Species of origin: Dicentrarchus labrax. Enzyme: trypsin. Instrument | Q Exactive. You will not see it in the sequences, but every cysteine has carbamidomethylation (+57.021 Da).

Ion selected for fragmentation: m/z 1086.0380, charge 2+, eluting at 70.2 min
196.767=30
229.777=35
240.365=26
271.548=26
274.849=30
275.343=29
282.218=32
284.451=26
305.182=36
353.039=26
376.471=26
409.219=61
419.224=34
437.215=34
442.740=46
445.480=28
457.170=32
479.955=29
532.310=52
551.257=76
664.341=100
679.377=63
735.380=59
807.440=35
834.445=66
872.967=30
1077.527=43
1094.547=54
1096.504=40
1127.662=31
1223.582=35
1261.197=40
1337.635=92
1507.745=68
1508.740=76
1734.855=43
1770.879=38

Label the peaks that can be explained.
y_3 = 305.182, a_4 = 409.219, y_4 = 419.224, b_4 = 437.215, y_5 = 532.310, b_5 = 551.257, b_6 = 664.341, y_6 = 679.377, b_7 = 735.380, y_7 = 807.440, b_8 = 834.445, b_10 = 1077.527, y_10 = 1094.547, y_11 = 1223.582, y_12 = 1337.635, y_14 = 1507.745, y_14 isotope = 1508.740, y_16 = 1734.855

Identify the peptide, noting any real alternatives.
  LGEHNIAVNEGTEQFINSAK, secure

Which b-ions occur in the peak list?
b4, b5, b6, b7, b8 and b10.

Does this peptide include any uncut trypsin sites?
No missed cleavages.